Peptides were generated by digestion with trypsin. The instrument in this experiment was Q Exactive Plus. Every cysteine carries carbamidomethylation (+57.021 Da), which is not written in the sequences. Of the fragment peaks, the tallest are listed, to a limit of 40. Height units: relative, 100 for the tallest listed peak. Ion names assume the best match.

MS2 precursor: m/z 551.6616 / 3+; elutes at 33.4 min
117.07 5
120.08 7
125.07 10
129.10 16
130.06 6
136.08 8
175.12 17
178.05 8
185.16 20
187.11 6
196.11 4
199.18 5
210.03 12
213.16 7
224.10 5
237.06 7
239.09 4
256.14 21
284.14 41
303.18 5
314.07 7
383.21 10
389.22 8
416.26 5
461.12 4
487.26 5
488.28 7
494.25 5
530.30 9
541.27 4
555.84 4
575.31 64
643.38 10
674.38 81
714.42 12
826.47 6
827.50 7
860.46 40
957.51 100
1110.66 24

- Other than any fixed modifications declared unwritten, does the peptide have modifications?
  No, nothing to report.

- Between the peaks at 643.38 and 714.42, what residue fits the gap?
  With a residue mass of 71.04, alanine (A) matches the gap of 71.04.

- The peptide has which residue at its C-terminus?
  Arginine, R.

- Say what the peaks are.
  1110.66 y(10), 185.16 a(2), 175.12 y(1), 714.42 y(6), 643.38 y(5), 530.30 y(4), 213.16 b(2), 827.50 y(7), 826.47 b(8), 416.26 y(3), 303.18 y(2), 555.84 y(10)^2

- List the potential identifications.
  VLDSKPSVLALNIQR
Est. probability: 0.99

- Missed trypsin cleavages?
  None.

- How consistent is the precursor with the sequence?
  The error is +0.5 ppm, given a calculated m/z of 551.6613.

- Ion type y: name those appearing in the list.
  y1, y2, y3, y4, y5, y6, y7 and y10.